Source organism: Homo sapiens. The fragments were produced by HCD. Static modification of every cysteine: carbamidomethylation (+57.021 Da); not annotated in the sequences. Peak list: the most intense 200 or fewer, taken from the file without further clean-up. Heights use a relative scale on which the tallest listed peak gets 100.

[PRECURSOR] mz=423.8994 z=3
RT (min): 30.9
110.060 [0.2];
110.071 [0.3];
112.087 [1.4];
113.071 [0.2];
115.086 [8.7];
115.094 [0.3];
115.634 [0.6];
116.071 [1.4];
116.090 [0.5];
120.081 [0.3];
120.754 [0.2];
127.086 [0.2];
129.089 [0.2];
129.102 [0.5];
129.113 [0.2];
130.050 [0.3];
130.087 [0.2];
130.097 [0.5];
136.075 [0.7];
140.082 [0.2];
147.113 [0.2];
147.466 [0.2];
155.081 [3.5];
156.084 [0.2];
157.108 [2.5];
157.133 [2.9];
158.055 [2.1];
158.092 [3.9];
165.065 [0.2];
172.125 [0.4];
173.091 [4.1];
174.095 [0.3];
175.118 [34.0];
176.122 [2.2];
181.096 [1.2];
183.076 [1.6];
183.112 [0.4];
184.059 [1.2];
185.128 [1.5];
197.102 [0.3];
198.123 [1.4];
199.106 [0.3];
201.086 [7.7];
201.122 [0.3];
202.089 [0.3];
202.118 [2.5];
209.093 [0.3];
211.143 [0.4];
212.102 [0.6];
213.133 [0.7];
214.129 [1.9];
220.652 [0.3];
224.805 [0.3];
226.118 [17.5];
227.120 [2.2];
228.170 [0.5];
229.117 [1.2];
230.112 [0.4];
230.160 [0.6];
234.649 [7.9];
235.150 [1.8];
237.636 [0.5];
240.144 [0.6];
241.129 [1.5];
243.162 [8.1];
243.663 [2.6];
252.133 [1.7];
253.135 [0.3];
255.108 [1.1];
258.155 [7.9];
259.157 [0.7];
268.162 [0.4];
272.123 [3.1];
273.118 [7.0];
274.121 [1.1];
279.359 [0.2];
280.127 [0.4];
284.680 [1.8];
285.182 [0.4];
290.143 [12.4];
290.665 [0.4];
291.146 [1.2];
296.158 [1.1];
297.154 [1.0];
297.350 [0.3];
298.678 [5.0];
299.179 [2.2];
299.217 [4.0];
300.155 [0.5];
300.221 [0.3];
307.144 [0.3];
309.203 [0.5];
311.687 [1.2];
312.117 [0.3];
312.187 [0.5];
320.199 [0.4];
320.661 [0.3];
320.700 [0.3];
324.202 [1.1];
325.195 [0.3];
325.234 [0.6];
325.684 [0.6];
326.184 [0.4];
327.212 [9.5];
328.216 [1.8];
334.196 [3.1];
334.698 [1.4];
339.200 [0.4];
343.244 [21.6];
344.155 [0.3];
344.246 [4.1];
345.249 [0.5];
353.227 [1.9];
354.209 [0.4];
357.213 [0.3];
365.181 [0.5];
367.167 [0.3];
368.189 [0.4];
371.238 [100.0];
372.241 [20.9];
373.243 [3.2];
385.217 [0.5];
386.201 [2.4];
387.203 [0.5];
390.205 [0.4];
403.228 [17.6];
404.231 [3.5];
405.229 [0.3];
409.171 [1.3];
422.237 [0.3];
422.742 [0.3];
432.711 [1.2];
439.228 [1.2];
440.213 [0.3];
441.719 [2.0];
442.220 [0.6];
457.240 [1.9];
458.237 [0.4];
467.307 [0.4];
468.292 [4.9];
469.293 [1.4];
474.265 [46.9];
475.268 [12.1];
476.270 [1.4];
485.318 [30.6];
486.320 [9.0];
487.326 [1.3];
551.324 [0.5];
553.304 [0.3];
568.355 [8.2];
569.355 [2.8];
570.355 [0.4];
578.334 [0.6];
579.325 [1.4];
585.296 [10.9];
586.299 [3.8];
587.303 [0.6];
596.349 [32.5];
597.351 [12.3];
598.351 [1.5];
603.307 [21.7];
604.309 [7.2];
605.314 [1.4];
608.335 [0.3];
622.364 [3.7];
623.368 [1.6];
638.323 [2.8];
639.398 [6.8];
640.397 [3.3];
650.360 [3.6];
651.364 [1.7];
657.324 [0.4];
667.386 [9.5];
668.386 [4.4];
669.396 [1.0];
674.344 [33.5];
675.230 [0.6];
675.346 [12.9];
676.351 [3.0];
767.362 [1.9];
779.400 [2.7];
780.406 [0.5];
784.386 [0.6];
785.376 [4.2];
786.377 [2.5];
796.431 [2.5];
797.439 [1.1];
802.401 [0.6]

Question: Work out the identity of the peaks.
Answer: imm. R-17 112.087, a_1 129.113, y_1-18 157.108, internal-AL-28 157.133, y_1-17 158.092, internal-AE-28 173.091, internal-AE-28 iso1 174.095, y_1 175.118, y_1 iso1 176.122, internal-AE-18 183.076, internal-AL 185.128, internal-PQ-28 198.123, internal-AE 201.086, internal-LD-28 201.122, internal-AE iso1 202.089, y_3^2 202.118, internal-LP 211.143, internal-PQ 226.118, internal-PQ iso1 227.120, internal-LD 229.117, a_2 230.160, b_4^2 234.649, b_4^2 iso1 235.150, y_4^2 237.636, b_2-18 240.144, b_2-17 241.129, b_2 258.155, b_2 iso1 259.157, internal-AEA 272.123, y_2-17 273.118, y_2-17 iso1 274.121, y_2 290.143, y_2 iso1 291.146, internal-PQA 297.154, b_5^2 298.678, b_5^2 iso1 299.179, internal-ALD 300.155, b_6-18^2 325.195, b_6-17^2 325.684, b_6-17^2 iso1 326.184, b_6^2 334.196, b_6^2 iso1 334.698, internal-LPQ 339.200, a_3 343.244, a_3 iso1 344.246, a_3 iso2 345.249, b_3-18 353.227, b_3-17 354.209, b_3 371.238, b_3 iso1 372.241, b_3 iso2 373.243, y_3-18 385.217, y_3-17 386.201, y_3-17 iso1 387.203, b_7-17^2 390.205, y_3 403.228, y_3 iso1 404.231, y_8-17^2 441.719, y_8-17^2 iso1 442.220, y_4-17 457.240, b_4 468.292, b_4 iso1 469.293, y_4 474.265, y_4 iso1 475.268, y_4 iso2 476.270, a_5 568.355, a_5 iso1 569.355, a_5 iso2 570.355, b_5-18 578.334, b_5-17 579.325, y_5-18 585.296, y_5-18 iso1 586.299, y_5-18 iso2 587.303, b_5 596.349, b_5 iso1 597.351, b_5 iso2 598.351, y_5 603.307, y_5 iso1 604.309, y_5 iso2 605.314, b_6-17 650.360, b_6-17 iso1 651.364, y_6-17 657.324, b_6 667.386, b_6 iso1 668.386, b_6 iso2 669.396, y_6 674.344, y_6 iso1 675.346, y_6 iso2 676.351, b_7-17 779.400, b_7-17 iso1 780.406, y_7-18 784.386, y_7-17 785.376, y_7-17 iso1 786.377, b_7 796.431, b_7 iso1 797.439, y_7 802.401

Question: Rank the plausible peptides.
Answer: RTLPQAEALDR [confident]

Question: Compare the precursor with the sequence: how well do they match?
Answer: The calculated value is m/z 423.9018, and the resulting error is -5.8 ppm.